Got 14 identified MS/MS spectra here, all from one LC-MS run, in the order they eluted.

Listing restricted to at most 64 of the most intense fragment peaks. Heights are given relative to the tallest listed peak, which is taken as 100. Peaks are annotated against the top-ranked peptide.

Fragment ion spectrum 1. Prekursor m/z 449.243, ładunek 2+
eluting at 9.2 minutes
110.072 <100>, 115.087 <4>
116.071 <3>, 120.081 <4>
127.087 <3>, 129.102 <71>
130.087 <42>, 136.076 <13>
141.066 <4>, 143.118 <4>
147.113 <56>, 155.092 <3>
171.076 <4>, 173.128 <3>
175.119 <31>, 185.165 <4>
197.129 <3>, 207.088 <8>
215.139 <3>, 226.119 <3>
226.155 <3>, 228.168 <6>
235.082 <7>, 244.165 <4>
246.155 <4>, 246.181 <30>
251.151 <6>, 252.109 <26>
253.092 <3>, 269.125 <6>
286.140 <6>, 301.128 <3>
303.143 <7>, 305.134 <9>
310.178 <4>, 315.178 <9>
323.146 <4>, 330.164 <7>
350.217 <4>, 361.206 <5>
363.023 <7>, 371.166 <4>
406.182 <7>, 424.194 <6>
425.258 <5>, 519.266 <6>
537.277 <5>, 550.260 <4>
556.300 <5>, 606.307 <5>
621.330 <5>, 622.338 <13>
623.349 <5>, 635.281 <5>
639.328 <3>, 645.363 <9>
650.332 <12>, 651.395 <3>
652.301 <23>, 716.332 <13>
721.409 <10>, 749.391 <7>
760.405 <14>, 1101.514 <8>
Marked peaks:
147.113	y1
246.181	y2
361.206	y3
252.109	b2
323.146	b3
424.194	b4
537.277	b5
652.301	b6
129.102	y1-H2O
130.087	y1-NH3
228.168	y2-H2O
315.178	y6-NH3++
235.082	b2-NH3
305.134	b3-H2O
406.182	b4-H2O
519.266	b5-H2O
635.281	b6-NH3
197.129	int TI-H2O
215.139	int TI
330.164	int TID
110.072	imm. H
Leading candidate: HNATIDVK
Confidence in the match: 0.99
Competing matches: none

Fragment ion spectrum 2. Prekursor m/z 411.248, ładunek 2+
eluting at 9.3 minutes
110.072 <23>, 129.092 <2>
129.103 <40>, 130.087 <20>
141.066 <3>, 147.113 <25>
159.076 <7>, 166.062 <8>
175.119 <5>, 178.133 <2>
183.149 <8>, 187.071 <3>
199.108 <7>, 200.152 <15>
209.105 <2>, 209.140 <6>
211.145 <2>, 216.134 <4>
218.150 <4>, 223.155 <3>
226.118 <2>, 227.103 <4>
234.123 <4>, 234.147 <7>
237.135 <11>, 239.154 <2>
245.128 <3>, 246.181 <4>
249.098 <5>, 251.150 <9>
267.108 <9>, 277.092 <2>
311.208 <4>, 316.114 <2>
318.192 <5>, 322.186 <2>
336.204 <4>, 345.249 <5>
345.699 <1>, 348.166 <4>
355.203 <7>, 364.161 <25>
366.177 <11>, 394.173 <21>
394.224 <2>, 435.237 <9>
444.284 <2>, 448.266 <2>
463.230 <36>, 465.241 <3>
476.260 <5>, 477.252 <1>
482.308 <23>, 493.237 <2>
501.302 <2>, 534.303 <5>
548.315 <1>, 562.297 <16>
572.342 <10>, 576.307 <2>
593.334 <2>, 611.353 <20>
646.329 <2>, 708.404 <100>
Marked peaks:
147.113	y1
246.181	y2
345.249	y3
482.308	y4
611.353	y5
708.404	y6
211.145	b2
477.252	b4
129.103	y1-H2O
130.087	y1-NH3
593.334	y5-H2O
345.699	y6-H2O++
183.149	a2
199.108	int PE-CO
209.140	int HV-CO
227.103	int PE
237.135	int HV
249.098	int EH-H2O
267.108	int EH
336.204	int HVV
348.166	int EHV-H2O
364.161	int PEH
366.177	int EHV
463.230	int PEHV
562.297	int PEHVV
110.072	imm. H
Leading candidate: LPEHVVK
Confidence in the match: 0.99
Competing matches: none

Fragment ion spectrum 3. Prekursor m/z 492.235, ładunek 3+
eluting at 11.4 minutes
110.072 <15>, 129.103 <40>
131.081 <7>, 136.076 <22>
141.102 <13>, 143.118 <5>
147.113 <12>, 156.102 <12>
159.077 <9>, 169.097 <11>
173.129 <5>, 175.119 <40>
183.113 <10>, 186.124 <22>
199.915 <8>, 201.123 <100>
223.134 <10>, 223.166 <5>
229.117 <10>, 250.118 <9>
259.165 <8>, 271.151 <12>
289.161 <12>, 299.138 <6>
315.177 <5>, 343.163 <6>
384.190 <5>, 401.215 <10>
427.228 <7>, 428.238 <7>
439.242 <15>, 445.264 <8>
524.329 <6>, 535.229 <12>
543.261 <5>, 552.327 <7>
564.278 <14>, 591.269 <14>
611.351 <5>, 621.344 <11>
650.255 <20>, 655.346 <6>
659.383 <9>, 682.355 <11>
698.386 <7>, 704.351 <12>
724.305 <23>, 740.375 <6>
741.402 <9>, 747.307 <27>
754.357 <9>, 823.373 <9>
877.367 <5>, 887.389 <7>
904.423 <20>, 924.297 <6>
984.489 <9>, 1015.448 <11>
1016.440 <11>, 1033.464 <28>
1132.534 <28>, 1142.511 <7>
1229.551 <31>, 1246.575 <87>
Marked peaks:
175.119	y1
445.264	y3
223.134	y3++
904.423	y7
1033.464	y8
1132.534	y9
1246.575	y10
229.117	b2
343.163	b3
428.238	y3-NH3
543.261	y4-NH3
887.389	y7-NH3
1015.448	y8-H2O
1016.440	y8-NH3
1229.551	y10-NH3
201.123	a2
271.151	int NR
Leading candidate: DINVENTEDNRR
Confidence in the match: 0.99
Competing matches: none

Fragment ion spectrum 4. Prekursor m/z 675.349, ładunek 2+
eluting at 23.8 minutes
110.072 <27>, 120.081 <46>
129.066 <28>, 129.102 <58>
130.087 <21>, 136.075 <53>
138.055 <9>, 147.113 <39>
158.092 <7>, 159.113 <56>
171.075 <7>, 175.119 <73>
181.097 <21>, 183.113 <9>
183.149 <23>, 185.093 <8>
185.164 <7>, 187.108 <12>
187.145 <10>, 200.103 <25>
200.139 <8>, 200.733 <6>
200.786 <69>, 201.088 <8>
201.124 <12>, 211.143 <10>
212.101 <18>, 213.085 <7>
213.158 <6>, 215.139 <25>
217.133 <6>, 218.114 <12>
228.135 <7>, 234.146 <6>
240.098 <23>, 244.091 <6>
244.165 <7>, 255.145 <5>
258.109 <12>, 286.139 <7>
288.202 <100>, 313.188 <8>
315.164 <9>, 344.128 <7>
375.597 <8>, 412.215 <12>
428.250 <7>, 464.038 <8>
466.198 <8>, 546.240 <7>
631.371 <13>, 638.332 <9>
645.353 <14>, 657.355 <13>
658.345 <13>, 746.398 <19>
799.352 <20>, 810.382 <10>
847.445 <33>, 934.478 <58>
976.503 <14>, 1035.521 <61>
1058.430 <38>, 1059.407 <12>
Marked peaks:
175.119	y1
288.202	y2
645.353	y5
746.398	y6
847.445	y7
934.478	y8
1035.521	y9
187.108	b2
315.164	b3
158.092	y1-NH3
159.113	a2
Leading candidate: SVQTSTTLEDIR
Confidence in the match: 0.99
Competing matches: none

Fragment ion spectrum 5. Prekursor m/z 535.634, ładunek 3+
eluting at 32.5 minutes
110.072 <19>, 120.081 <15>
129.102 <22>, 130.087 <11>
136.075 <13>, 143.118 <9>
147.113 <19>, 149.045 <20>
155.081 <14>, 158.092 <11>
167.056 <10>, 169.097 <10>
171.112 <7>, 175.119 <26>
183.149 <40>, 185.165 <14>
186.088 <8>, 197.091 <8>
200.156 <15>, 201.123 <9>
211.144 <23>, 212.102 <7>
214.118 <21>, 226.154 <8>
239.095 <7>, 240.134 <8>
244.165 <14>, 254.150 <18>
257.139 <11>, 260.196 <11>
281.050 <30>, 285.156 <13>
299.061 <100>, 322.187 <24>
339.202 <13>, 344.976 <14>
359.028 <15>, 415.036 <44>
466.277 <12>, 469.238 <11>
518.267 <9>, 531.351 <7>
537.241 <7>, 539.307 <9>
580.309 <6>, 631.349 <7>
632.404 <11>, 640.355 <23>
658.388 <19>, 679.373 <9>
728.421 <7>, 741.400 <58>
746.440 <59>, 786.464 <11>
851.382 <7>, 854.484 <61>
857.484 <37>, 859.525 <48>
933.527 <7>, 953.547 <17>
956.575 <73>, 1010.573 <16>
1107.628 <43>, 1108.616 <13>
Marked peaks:
175.119	y1
539.307	y4
640.355	y5
741.400	y6
854.484	y7
953.547	y8
1010.573	y9
1107.628	y10
214.118	b2
285.156	b3
158.092	y1-NH3
197.091	b2-NH3
254.150	int PGV
110.072	imm. H
Leading candidate: VNAVNPGVITTNLHR
Confidence in the match: 0.99
Competing matches: none

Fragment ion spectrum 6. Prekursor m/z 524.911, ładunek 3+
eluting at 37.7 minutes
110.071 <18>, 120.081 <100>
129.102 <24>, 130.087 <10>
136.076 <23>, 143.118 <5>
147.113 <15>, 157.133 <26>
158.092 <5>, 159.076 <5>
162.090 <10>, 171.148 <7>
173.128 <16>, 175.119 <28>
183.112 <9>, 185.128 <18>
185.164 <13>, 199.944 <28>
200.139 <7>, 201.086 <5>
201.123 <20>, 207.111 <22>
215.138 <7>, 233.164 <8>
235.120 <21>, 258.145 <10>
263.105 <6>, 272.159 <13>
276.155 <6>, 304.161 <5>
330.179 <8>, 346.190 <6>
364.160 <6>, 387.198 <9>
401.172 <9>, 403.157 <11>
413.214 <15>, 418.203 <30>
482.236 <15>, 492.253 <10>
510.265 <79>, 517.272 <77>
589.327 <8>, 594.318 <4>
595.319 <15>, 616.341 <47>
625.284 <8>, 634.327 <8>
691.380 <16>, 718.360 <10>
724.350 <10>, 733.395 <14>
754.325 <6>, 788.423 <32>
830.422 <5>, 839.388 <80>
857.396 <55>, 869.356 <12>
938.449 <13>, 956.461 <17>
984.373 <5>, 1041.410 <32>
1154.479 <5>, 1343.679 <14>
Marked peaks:
147.113	y1
276.155	y2
413.214	y3
207.111	y3++
510.265	y4
625.284	y5
754.325	y6
869.356	y7
984.373	y8
1041.410	y9
1154.479	y10
589.327	b6
129.102	y1-H2O
130.087	y1-NH3
258.145	y2-H2O
492.253	y4-H2O
330.179	b3-H2O
272.159	int SLA
364.160	int PHE
110.071	imm. H
120.081	imm. F
Leading candidate: FSLALGDDEDPHEK
Confidence in the match: 0.99
Competing matches: none

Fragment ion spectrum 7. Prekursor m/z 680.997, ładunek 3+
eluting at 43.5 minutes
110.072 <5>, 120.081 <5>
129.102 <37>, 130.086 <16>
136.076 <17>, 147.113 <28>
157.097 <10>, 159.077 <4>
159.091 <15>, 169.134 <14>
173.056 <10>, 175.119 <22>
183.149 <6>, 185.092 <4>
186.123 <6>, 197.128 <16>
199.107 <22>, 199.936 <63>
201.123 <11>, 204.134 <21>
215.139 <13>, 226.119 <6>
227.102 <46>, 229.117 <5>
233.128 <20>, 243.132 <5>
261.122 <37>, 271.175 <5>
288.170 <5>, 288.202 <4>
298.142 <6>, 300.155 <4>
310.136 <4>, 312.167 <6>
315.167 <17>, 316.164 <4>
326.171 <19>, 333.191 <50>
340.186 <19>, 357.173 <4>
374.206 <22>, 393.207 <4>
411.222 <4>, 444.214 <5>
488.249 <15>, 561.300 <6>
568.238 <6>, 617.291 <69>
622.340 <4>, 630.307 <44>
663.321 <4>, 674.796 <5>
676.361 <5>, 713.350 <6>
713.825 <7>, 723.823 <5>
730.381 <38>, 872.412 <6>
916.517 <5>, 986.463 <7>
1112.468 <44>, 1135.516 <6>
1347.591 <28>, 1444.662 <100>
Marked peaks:
147.113	y1
333.191	y2
561.300	y4
1135.516	y9
1347.591	y11
1444.662	y12
197.128	b2
326.171	b3
129.102	y1-H2O
130.086	y1-NH3
316.164	y2-NH3
713.825	y12-H2O++
676.361	b7-H2O
169.134	a2
340.186	int PEI
411.222	int PEIA
159.091	imm. W
Leading candidate: VPEIASPPDSEDKDLDWK
Confidence in the match: 0.90
Competing matches: none

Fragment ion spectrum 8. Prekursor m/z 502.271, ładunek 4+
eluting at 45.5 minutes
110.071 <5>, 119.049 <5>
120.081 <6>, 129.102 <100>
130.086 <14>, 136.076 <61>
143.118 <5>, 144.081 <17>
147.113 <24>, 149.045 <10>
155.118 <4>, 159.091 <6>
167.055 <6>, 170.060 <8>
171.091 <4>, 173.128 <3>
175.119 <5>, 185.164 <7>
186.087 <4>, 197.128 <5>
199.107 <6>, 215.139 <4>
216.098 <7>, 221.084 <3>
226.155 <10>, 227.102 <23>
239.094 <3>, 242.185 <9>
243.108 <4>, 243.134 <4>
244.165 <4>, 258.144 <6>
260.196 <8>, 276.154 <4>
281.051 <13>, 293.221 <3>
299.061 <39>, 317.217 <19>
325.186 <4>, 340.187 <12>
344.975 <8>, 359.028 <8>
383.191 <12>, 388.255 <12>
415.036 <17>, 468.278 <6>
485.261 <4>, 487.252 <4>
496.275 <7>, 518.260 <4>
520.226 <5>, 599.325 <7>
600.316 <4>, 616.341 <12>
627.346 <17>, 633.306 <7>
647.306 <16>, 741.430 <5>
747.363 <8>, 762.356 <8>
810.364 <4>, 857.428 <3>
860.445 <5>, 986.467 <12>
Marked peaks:
147.113	y1
260.196	y2
317.217	y3
388.255	y4
616.341	y6
242.185	b2
468.278	b4
129.102	y1-H2O
130.086	y1-NH3
243.108	int NAG
340.187	int PEI
518.260	int PKYE
647.306	int PKYEE
810.364	int PKYEEY
136.076	imm. Y
Leading candidate: IKPEIPKYEEYNNAGLK
Confidence in the match: 0.90
Competing matches: none

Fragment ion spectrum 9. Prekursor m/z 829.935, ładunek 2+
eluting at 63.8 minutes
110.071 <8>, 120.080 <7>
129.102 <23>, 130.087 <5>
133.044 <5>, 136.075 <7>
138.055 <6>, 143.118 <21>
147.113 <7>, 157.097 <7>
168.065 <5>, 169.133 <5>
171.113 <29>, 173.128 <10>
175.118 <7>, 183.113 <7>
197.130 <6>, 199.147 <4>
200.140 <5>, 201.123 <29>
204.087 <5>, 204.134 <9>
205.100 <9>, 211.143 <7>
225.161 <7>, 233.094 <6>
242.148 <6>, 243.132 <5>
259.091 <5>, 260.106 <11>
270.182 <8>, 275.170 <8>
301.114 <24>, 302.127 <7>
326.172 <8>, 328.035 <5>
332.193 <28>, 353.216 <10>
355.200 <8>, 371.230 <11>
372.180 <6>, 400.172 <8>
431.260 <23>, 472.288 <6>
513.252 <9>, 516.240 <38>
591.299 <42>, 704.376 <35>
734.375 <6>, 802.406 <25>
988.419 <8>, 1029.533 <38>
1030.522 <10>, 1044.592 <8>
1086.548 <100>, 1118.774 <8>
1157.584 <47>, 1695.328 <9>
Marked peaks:
147.113	y1
204.134	y2
275.170	y3
332.193	y4
431.260	y5
591.299	y6
704.376	y7
1029.533	y10
1086.548	y11
1157.584	y12
171.113	b2
270.182	b3
371.230	b4
129.102	y1-H2O
130.087	y1-NH3
353.216	b4-H2O
143.118	a2
157.097	int VG
173.128	int VT-CO
183.113	int VT-H2O
201.123	int VT
205.100	int TM-CO
233.094	int TM
260.106	int C[Carbamidomethyl]V
326.172	int PDI
133.044	imm. C(cam)
Leading candidate: GLVTMAGPDIIC[Carbamidomethyl]VGAGK
Confidence in the match: 0.99
Competing matches: none

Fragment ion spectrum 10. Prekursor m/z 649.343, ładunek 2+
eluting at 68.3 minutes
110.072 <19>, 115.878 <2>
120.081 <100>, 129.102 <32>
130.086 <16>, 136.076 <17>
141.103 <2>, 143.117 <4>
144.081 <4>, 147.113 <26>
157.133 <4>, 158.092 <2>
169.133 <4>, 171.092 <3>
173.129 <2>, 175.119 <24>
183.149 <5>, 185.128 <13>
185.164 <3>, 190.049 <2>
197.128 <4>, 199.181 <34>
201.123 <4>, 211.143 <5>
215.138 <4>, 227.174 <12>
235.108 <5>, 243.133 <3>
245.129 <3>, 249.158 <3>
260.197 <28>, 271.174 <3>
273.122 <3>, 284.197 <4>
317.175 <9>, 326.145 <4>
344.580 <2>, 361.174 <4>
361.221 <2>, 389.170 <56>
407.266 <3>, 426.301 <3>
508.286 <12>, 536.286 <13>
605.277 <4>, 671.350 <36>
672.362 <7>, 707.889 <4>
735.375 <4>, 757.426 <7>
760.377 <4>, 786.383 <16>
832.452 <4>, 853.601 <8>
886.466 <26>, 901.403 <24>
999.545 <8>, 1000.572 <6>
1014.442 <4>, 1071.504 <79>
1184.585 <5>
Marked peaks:
175.119	y1
508.286	y4
671.350	y5
786.383	y6
901.403	y7
1071.504	y9
1184.585	y10
227.174	b2
284.197	b3
158.092	y1-NH3
271.174	y2-NH3
199.181	a2
136.076	imm. Y
Leading candidate: ILGIDDYGYLR
Confidence in the match: 0.99
Competing matches: none

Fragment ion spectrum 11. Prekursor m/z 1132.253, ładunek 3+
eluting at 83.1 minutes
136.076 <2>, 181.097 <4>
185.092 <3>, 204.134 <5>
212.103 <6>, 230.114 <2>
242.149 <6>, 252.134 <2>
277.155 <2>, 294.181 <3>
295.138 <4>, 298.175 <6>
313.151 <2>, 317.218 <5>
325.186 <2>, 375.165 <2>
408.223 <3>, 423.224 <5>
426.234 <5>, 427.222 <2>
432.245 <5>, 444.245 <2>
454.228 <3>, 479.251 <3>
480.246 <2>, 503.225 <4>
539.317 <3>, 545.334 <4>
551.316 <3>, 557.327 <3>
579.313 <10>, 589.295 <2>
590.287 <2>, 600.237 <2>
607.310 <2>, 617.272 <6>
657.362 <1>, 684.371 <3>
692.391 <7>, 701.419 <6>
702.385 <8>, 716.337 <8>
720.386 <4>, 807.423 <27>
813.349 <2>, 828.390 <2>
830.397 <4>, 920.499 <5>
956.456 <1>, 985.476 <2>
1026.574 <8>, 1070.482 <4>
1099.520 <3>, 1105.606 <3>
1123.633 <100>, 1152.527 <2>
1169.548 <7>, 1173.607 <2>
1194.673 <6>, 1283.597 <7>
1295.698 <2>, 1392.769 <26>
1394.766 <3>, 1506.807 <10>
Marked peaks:
204.134	y2
317.218	y3
432.245	y4
545.334	y5
701.419	y7
1026.574	y10
1123.633	y11
1194.673	y12
1295.698	y13
1392.769	y14
1506.807	y15
242.149	b2
444.245	b4
557.327	b5
720.386	b6
1173.607	b11
1105.606	y11-H2O
325.186	b3-H2O
426.234	b4-H2O
427.222	b4-NH3
539.317	b5-H2O
702.385	b6-H2O
692.391	a6
185.092	int PS
212.103	int PN
230.114	int QT
277.155	int LY
294.181	int PPV
295.138	int NPT-H2O
313.151	int NPT
375.165	int PNY
423.224	int PPVE
454.228	int PSPTA
479.251	int TTLY
480.246	int PPVEG
503.225	int PNYQ
579.313	int PPVEGV
716.337	int PNYQNV
136.076	imm. Y
Leading candidate: LQTTLYPSPTAPNYQNVNPTAPPVEGVIDIGK
Confidence in the match: 0.98
Competing matches: none

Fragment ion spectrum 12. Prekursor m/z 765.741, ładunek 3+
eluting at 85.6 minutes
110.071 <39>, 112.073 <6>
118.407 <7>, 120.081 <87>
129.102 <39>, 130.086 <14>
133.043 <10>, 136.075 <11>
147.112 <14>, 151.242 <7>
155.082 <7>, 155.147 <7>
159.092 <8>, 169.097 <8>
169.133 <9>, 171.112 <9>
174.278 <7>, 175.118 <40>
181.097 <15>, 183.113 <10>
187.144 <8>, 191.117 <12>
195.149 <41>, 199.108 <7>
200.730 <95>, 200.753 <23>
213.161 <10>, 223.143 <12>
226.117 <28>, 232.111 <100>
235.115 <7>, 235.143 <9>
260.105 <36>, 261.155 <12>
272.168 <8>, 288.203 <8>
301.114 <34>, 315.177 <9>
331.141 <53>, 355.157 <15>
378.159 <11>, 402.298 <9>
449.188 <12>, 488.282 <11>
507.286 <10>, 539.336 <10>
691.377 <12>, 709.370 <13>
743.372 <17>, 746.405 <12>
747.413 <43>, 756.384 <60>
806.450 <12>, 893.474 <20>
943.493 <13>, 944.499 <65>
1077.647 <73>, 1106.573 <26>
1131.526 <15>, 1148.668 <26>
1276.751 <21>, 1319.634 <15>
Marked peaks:
175.118	y1
272.168	y2
1077.647	y9
539.336	y9++
1148.668	y10
1276.751	y11
260.105	b2
331.141	b3
133.043	a1
232.111	a2
110.071	imm. H
120.081	imm. F
Leading candidate: C[Carbamidomethyl]VAFQDINAQAPVHFLVIPR
Confidence in the match: 0.90
Competing matches: none

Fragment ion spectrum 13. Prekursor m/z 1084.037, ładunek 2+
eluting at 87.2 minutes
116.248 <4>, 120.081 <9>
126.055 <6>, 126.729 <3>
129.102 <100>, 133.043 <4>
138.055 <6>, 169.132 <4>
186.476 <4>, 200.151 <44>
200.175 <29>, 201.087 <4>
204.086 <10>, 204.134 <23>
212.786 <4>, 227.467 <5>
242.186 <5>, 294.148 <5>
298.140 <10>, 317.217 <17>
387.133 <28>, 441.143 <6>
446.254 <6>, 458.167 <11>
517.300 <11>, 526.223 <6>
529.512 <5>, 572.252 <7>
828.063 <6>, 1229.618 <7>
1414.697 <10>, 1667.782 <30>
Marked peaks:
204.134	y2
317.217	y3
446.254	y4
517.300	y5
1667.782	y15
129.102	y1-H2O
120.081	imm. F
Leading candidate: [Gln->pyro-Glu]-QFLKPDFGYNTENIAELGK
Confidence in the match: 0.90
Competing matches: none

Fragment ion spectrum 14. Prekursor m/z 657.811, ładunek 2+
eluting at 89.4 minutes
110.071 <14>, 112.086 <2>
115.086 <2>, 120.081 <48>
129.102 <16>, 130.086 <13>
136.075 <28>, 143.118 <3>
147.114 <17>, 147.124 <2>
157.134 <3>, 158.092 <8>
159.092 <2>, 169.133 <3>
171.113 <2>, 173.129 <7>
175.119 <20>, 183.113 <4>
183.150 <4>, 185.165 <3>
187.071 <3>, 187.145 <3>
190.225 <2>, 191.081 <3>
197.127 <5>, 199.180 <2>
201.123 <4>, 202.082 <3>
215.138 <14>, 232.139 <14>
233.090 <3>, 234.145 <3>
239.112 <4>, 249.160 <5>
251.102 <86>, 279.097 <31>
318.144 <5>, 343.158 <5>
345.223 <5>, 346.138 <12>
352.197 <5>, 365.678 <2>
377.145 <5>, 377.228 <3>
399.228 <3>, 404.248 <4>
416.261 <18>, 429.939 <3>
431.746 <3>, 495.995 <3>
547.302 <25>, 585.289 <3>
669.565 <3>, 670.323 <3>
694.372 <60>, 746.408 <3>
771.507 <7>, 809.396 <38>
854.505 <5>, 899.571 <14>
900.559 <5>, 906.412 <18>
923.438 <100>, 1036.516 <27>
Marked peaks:
175.119	y1
232.139	y2
345.223	y3
416.261	y4
547.302	y5
694.372	y6
809.396	y7
923.438	y8
1036.516	y9
279.097	b2
158.092	y1-NH3
906.412	y8-NH3
251.102	a2
143.118	int LG-CO
171.113	int LG
343.158	int LND
377.145	int NDF
112.086	imm. R-NH3
120.081	imm. F
136.075	imm. Y
Leading candidate: DYLNDFMALGR
Confidence in the match: 0.99
Competing matches: none

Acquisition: Origin (species): Apis mellifera. The digest was prepared with trypsin. The instrument used was Q Exactive.